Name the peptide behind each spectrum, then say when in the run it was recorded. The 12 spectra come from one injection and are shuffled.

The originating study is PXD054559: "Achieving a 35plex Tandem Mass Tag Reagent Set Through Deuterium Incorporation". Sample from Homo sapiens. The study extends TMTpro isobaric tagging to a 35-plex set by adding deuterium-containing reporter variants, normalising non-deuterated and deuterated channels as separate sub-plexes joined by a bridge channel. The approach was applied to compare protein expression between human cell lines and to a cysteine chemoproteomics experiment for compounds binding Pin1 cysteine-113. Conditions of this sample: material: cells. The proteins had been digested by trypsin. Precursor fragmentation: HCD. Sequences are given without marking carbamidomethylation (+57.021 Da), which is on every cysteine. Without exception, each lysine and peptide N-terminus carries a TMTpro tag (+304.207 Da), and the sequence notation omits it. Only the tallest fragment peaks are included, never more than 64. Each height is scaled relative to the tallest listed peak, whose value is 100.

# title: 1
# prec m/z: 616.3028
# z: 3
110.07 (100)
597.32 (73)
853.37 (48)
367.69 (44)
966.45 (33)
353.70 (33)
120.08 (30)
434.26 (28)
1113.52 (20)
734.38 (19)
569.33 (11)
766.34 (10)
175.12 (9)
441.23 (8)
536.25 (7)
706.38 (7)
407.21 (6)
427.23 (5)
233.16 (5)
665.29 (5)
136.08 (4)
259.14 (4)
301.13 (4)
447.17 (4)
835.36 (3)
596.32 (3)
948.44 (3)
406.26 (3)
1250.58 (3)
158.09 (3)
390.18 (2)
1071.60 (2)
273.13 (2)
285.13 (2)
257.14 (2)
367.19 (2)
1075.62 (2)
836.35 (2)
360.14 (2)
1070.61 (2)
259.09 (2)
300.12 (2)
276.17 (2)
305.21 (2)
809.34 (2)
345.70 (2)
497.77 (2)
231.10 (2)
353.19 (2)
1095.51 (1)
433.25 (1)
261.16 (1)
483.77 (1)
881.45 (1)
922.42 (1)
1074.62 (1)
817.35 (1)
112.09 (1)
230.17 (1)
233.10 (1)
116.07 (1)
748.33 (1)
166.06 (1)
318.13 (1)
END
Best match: EYHFISTEEMTR
How sure: confident, 99%
Fragment matches: 110.07 (Imm-H) | 112.09 (Imm-R-NH3) | 120.08 (Imm-F) | 136.08 (Imm-Y) | 158.09 (y1-NH3) | 175.12 (y1) | 231.10 (internal TE) | 233.10 (internal MT) | 233.16 (internal FI-CO) | 257.14 (internal HF-CO) | 259.09 (internal EE) | 259.14 (y2-NH3) | 261.16 (internal FI) | 273.13 (internal YH-CO) | 276.17 (y2) | 285.13 (internal HF) | 300.12 (internal STE-H2O) | 301.13 (internal YH) | 305.21 (whole tag) | 318.13 (internal STE) | 360.14 (internal TEE) | 367.69 (b3^2) | 390.18 (y3-NH3) | 406.26 (a1) | 407.21 (y3) | 434.26 (b1) | 441.23 (b4^2) | 447.17 (internal STEE) | 497.77 (b5^2) | 536.25 (y4) | 569.33 (a2) | 597.32 (b2) | 665.29 (y5) | 706.38 (a3) | 734.38 (b3) | 748.33 (y6-H2O) | 766.34 (y6) | 835.36 (y7-H2O) | 836.35 (y7-NH3) | 853.37 (y7) | 881.45 (b4) | 948.44 (y8-H2O) | 966.45 (y8) | 1095.51 (y9-H2O) | 1113.52 (y9) | 1250.58 (y10)
RT (min): 38.2

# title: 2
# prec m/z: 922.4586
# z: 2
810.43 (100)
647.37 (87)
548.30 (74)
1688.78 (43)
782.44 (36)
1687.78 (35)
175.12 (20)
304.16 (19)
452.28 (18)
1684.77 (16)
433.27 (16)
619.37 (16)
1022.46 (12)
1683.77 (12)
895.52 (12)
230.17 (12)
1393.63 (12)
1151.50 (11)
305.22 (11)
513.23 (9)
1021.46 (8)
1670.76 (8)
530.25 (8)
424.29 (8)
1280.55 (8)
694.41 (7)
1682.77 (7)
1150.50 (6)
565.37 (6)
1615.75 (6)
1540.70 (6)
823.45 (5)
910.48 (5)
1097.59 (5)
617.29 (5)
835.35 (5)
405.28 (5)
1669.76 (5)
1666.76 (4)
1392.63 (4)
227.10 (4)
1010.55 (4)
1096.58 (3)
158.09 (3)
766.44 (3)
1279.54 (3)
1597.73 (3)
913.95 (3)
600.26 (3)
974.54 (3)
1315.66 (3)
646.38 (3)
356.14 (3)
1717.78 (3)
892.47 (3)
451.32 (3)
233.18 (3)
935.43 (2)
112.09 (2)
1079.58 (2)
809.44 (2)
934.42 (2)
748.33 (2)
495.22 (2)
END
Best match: FLEESVSMSPEER
How sure: confident, 99%
Fragment matches: 112.09 (Imm-R-NH3) | 158.09 (y1-NH3) | 175.12 (y1) | 304.16 (y2) | 305.22 (whole tag) | 356.14 (internal PEE) | 424.29 (a1) | 452.28 (b1) | 513.23 (y4-NH3) | 530.25 (y4) | 565.37 (b2) | 600.26 (y5-NH3) | 617.29 (y5) | 694.41 (b3) | 748.33 (y6) | 823.45 (b4) | 835.35 (y7) | 892.47 (b5-H2O) | 910.48 (b5) | 913.95 (precursor-NH3^2) | 934.42 (y8) | 935.43 (y8 isotope) | 1021.46 (y9) | 1096.58 (b7) | 1150.50 (y10) | 1279.54 (y11) | 1392.63 (y12)
RT (min): 57.5

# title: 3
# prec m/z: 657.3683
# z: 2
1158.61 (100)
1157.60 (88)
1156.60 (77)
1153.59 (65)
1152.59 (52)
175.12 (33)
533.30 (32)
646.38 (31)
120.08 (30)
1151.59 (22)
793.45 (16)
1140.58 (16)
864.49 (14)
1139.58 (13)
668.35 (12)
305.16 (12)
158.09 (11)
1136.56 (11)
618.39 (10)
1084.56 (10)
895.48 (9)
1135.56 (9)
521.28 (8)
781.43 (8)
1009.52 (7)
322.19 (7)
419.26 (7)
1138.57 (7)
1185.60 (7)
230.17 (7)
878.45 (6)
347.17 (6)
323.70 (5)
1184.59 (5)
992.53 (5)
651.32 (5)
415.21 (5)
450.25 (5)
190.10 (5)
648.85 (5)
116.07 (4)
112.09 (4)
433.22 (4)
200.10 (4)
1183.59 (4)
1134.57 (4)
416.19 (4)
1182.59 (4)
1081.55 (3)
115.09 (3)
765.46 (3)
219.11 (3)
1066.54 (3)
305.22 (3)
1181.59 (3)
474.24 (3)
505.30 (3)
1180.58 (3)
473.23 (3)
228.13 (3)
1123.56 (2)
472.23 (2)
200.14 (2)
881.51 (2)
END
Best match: NNIFAQFR
How sure: confident, 99%
Fragment matches: 112.09 (Imm-R-NH3) | 120.08 (Imm-F) | 158.09 (y1-NH3) | 175.12 (y1) | 305.16 (y2-NH3) | 305.22 (whole tag) | 322.19 (y2) | 347.17 (internal FAQ) | 419.26 (b1) | 433.22 (y3-NH3) | 450.25 (y3) | 505.30 (a2) | 521.28 (y4) | 533.30 (b2) | 618.39 (a3) | 646.38 (b3) | 648.85 (precursor-NH3^2) | 651.32 (y5-NH3) | 668.35 (y5) | 765.46 (a4) | 781.43 (y6) | 793.45 (b4) | 864.49 (b5) | 878.45 (y7-NH3) | 895.48 (y7)
RT (min): 55.3

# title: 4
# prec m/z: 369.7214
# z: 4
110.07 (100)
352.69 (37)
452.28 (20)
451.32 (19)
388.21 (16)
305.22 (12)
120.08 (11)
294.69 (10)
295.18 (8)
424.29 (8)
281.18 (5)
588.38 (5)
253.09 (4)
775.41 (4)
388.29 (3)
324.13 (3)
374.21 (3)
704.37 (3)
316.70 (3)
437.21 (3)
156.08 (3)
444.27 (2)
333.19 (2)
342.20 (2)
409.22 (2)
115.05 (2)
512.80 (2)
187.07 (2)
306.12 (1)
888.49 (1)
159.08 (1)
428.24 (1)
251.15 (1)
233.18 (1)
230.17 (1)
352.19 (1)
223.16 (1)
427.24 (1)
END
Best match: FHDALHK
How sure: confident, 99%
Fragment matches: 110.07 (Imm-H) | 120.08 (Imm-F) | 159.08 (internal DA-CO) | 187.07 (internal DA) | 223.16 (internal LH-CO) | 251.15 (internal LH) | 253.09 (internal HD) | 294.69 (y2^2) | 295.18 (b2^2) | 305.22 (whole tag) | 324.13 (internal HDA) | 342.20 (y6^3) | 352.69 (b3^2) | 388.21 (b4^2) | 424.29 (a1) | 437.21 (internal HDAL) | 444.27 (y5^2) | 451.32 (y1) | 452.28 (b1) | 512.80 (y6^2) | 588.38 (y2) | 704.37 (b3) | 775.41 (b4) | 888.49 (b5)
RT (min): 24.0

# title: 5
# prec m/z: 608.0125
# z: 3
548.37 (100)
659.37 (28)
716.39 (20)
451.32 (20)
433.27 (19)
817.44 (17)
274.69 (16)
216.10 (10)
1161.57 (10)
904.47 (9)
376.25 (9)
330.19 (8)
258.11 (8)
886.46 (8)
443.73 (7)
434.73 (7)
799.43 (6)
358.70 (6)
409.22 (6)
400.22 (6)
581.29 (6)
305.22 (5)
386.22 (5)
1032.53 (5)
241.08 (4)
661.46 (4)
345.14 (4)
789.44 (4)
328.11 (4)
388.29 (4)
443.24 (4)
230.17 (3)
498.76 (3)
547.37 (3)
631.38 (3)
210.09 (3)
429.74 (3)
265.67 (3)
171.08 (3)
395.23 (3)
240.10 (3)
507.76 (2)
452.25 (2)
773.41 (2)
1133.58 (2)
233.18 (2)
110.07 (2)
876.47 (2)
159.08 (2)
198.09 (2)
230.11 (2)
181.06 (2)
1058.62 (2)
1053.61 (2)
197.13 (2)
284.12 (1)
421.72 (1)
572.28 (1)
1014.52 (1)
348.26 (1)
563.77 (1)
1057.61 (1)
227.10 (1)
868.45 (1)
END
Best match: AGPEGTSQEIPK
How sure: confident, 99%
Fragment matches: 159.08 (internal GT) | 198.09 (internal SQ-H2O) | 216.10 (internal SQ) | 227.10 (internal PE) | 230.11 (internal QE-CO) | 240.10 (internal QE-H2O) | 258.11 (internal QE) | 274.69 (y2^2) | 284.12 (internal GPE) | 305.22 (whole tag) | 345.14 (internal SQE) | 348.26 (a1) | 376.25 (b1) | 433.27 (b2) | 451.32 (y1) | 548.37 (y2) | 631.38 (a4) | 659.37 (b4) | 661.46 (y3) | 716.39 (b5) | 789.44 (a6) | 799.43 (b6-H2O) | 817.44 (b6) | 876.47 (a7) | 886.46 (b7-H2O) | 904.47 (b7) | 1014.52 (b8-H2O) | 1032.53 (b8) | 1133.58 (a9) | 1161.57 (b9)
RT (min): 28.6

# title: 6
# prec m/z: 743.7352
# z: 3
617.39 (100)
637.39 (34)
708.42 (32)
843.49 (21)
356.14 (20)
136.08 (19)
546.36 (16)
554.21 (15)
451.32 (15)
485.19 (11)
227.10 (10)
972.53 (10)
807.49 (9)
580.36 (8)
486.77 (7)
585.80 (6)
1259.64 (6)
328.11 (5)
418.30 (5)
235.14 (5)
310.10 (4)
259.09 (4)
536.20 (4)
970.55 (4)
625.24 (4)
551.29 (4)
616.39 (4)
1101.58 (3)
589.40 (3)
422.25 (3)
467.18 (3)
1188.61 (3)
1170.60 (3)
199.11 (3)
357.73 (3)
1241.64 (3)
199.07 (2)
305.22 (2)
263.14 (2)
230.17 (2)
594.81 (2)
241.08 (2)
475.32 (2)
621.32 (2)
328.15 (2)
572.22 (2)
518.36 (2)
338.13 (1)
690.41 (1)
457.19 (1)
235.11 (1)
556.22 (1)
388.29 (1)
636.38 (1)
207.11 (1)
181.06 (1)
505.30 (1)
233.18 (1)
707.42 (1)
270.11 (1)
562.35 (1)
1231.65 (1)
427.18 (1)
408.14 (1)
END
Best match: LGAAPEEESAYVAGEK
How sure: confident, 99%
Fragment matches: 136.08 (Imm-Y) | 199.11 (internal PE-CO) | 207.11 (internal AY-CO) | 227.10 (internal PE) | 235.11 (internal AY) | 235.14 (internal YV-CO) | 241.08 (internal EE-H2O) | 259.09 (internal EE) | 263.14 (internal YV) | 305.22 (whole tag) | 338.13 (internal PEE-H2O) | 356.14 (internal PEE) | 418.30 (b1) | 427.18 (internal APEE) | 451.32 (y1) | 475.32 (b2) | 485.19 (internal PEEE) | 518.36 (a3) | 546.36 (b3) | 562.35 (y2-H2O) | 572.22 (internal PEEES) | 580.36 (y2) | 589.40 (a4) | 617.39 (b4) | 637.39 (y3) | 690.41 (y4-H2O) | 708.42 (y4) | 807.49 (y5) | 843.49 (b6) | 970.55 (y6) | 972.53 (b7) | 1101.58 (b8) | 1170.60 (b9-H2O) | 1188.61 (b9) | 1231.65 (a10) | 1241.64 (b10-H2O) | 1259.64 (b10)
RT (min): 49.3

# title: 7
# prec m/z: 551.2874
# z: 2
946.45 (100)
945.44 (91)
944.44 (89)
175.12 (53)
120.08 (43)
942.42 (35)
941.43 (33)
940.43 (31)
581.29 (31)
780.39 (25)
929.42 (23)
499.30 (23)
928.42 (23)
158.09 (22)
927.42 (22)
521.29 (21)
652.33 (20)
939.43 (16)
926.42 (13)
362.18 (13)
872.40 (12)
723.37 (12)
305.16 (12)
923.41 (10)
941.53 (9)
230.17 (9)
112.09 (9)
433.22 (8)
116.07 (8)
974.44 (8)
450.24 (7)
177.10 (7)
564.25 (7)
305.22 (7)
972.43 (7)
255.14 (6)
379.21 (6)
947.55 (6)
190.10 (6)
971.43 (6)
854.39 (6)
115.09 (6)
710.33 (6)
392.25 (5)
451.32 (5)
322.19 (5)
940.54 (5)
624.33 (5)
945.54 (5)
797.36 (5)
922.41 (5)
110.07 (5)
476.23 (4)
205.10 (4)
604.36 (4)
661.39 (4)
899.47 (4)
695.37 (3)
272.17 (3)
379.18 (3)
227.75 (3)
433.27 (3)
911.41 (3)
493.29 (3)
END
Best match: SEMAGFR
How sure: confident, 99%
Fragment matches: 112.09 (Imm-R-NH3) | 120.08 (Imm-F) | 158.09 (y1-NH3) | 175.12 (y1) | 305.16 (y2-NH3) | 305.22 (whole tag) | 322.19 (y2) | 362.18 (y3-NH3) | 379.21 (y3) | 392.25 (b1) | 433.22 (y4-NH3) | 450.24 (y4) | 493.29 (a2) | 521.29 (b2) | 564.25 (y5-NH3) | 581.29 (y5) | 624.33 (a3) | 652.33 (b3) | 695.37 (a4) | 710.33 (y6) | 723.37 (b4) | 780.39 (b5)
RT (min): 20.6

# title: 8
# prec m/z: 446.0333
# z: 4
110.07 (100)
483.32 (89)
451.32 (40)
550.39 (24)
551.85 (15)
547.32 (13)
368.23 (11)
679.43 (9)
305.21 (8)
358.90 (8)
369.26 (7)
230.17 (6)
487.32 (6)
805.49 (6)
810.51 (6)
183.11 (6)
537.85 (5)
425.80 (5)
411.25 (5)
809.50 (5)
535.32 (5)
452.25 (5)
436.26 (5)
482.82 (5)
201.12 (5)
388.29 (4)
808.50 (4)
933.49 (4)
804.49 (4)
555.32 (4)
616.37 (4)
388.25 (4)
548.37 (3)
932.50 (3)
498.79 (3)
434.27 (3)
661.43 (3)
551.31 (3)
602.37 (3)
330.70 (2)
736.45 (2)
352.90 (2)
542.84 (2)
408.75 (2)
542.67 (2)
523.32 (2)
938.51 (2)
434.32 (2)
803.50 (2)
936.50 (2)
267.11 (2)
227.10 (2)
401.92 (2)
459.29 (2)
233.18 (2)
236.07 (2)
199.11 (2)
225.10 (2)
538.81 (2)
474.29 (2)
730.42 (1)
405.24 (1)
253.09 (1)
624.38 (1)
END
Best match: KLDHEVK
How sure: confident, 99%
Fragment matches: 110.07 (Imm-H) | 225.10 (internal DH-CO) | 253.09 (internal DH) | 267.11 (internal HE) | 305.21 (whole tag) | 368.23 (b4^3) | 369.26 (b1^2) | 408.75 (y4^2) | 411.25 (b5^3) | 425.80 (b2^2) | 451.32 (y1) | 483.32 (b3^2) | 542.84 (b4-H2O^2) | 550.39 (y2) | 551.85 (b4^2) | 616.37 (b5^2) | 661.43 (y3-H2O) | 679.43 (y3)
RT (min): 19.7

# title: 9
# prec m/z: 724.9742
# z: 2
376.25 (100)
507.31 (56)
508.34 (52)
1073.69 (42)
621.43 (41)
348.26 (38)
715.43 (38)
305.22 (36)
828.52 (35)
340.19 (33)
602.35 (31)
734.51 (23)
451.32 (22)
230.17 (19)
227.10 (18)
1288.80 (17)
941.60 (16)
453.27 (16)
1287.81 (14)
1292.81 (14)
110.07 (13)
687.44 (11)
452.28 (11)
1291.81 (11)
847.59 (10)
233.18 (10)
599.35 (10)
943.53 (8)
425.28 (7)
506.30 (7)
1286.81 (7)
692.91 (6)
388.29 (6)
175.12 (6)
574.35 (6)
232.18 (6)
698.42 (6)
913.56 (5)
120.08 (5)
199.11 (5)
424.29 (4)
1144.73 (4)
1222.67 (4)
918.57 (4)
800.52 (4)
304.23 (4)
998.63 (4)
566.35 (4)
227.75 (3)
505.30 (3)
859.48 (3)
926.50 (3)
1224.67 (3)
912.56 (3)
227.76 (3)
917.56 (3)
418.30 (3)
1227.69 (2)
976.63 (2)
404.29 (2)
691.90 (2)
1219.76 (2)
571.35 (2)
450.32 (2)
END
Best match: APEIIIGK
How sure: probable, 90%
Fragment matches: 199.11 (internal PE-CO) | 227.10 (internal PE) | 305.22 (whole tag) | 340.19 (internal PEI) | 348.26 (a1) | 376.25 (b1) | 451.32 (y1) | 453.27 (internal PEII) | 508.34 (y2) | 566.35 (internal PEIII) | 574.35 (a3) | 602.35 (b3) | 621.43 (y3) | 687.44 (a4) | 715.43 (b4) | 734.51 (y4) | 800.52 (a5) | 828.52 (b5) | 847.59 (y5) | 941.60 (b6) | 976.63 (y6) | 998.63 (b7) | 1073.69 (y7)
RT (min): 58.2

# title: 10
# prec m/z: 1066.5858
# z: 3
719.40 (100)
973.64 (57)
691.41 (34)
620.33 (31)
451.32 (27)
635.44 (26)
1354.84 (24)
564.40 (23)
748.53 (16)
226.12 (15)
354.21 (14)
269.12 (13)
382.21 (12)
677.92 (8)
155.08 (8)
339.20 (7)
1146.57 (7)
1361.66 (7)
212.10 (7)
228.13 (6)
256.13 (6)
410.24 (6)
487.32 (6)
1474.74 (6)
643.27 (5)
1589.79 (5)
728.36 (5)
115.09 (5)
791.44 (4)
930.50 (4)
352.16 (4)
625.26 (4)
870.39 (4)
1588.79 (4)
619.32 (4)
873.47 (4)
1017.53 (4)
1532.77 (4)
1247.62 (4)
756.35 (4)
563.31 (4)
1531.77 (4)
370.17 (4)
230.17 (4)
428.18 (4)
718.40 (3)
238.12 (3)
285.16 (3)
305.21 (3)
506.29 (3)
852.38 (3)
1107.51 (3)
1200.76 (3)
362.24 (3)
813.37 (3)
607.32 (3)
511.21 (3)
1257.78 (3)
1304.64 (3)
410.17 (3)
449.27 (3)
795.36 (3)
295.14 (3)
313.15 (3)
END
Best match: GSGGGVPGGSETGGLGGPGTPGGGLPQLALK
How sure: confident, 99%
Fragment matches: 155.08 (internal PG) | 212.10 (internal PGG) | 226.12 (internal PQ) | 228.13 (internal GGL) | 238.12 (internal PGT-H2O) | 256.13 (internal PGT) | 269.12 (internal GGPG) | 285.16 (internal GGLG) | 305.21 (whole tag) | 313.15 (internal GPGT) | 339.20 (internal LPQ) | 362.24 (b1) | 382.21 (internal PGGGL) | 410.24 (internal PQLA) | 428.18 (internal PGGSE) | 449.27 (b2) | 451.32 (y1) | 487.32 (y6^2) | 506.29 (b3) | 563.31 (b4) | 564.40 (y2) | 620.33 (b5) | 635.44 (y3) | 677.92 (y11^2) | 691.41 (a6) | 719.40 (b6) | 748.53 (y4) | 873.47 (b8) | 930.50 (b9) | 973.64 (y6) | 1017.53 (b10) | 1146.57 (b11) | 1200.76 (y9) | 1247.62 (b12) | 1257.78 (y10) | 1304.64 (b13) | 1354.84 (y11) | 1361.66 (b14) | 1474.74 (b15) | 1531.77 (b16) | 1532.77 (b16 isotope) | 1588.79 (b17) | 1589.79 (b17 isotope)
RT (min): 77.4

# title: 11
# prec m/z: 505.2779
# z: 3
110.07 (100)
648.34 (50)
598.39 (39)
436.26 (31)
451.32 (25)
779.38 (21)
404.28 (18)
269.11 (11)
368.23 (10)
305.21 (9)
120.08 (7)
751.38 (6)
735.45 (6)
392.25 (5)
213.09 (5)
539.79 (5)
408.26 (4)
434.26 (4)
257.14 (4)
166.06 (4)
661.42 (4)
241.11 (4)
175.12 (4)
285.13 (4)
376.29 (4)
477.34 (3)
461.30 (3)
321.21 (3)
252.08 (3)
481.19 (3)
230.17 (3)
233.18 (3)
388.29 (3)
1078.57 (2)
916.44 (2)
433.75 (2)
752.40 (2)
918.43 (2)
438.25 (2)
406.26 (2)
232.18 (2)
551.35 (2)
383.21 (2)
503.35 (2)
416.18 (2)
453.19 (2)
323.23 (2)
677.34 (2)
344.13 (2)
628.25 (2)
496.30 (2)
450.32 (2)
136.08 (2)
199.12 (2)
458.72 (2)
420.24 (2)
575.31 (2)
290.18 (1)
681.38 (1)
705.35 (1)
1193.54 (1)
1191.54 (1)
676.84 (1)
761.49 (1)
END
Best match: MPDMHFK
How sure: confident, 99%
Fragment matches: 110.07 (Imm-H) | 120.08 (Imm-F) | 213.09 (internal PD) | 241.11 (internal MH-CO) | 257.14 (internal HF-CO) | 269.11 (internal MH) | 285.13 (internal HF) | 305.21 (whole tag) | 344.13 (internal PDM) | 368.23 (y3^2) | 408.26 (a1) | 416.18 (internal MHF) | 433.75 (y4^2) | 436.26 (b1) | 451.32 (y1) | 458.72 (b5^2) | 481.19 (internal PDMH) | 539.79 (y6^2) | 598.39 (y2) | 628.25 (internal PDMHF) | 648.34 (b3) | 735.45 (y3) | 751.38 (a4) | 779.38 (b4) | 916.44 (b5) | 1078.57 (y6)
RT (min): 48.0

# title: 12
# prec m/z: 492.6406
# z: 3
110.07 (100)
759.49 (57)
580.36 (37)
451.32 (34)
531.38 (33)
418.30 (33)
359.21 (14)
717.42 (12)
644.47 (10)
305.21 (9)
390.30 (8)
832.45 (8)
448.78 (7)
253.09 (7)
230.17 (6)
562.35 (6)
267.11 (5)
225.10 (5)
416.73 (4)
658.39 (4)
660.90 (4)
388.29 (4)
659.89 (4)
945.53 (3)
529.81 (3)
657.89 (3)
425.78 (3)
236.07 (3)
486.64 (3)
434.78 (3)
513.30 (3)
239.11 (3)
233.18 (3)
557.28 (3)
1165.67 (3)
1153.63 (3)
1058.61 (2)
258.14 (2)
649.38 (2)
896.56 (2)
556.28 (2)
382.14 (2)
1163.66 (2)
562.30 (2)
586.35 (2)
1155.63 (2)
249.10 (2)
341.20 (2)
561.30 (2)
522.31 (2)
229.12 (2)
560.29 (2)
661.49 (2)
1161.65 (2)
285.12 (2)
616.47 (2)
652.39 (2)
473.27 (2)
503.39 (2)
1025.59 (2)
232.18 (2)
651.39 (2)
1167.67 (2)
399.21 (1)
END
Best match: ILLDHEK
How sure: confident, 99%
Fragment matches: 110.07 (Imm-H) | 225.10 (internal DH-CO) | 229.12 (internal LD) | 239.11 (internal HE-CO) | 249.10 (internal HE-H2O) | 253.09 (internal DH) | 267.11 (internal HE) | 305.21 (whole tag) | 359.21 (y3^2) | 382.14 (internal DHE) | 390.30 (a1) | 416.73 (y4^2) | 418.30 (b1) | 448.78 (b5^2) | 451.32 (y1) | 473.27 (y5^2) | 486.64 (precursor-H2O^3) | 503.39 (a2) | 513.30 (b6^2) | 529.81 (y6^2) | 531.38 (b2) | 562.35 (y2-H2O) | 580.36 (y2) | 616.47 (a3) | 644.47 (b3) | 717.42 (y3) | 759.49 (b4) | 832.45 (y4) | 896.56 (b5) | 945.53 (y5) | 1025.59 (b6) | 1058.61 (y6)
RT (min): 37.1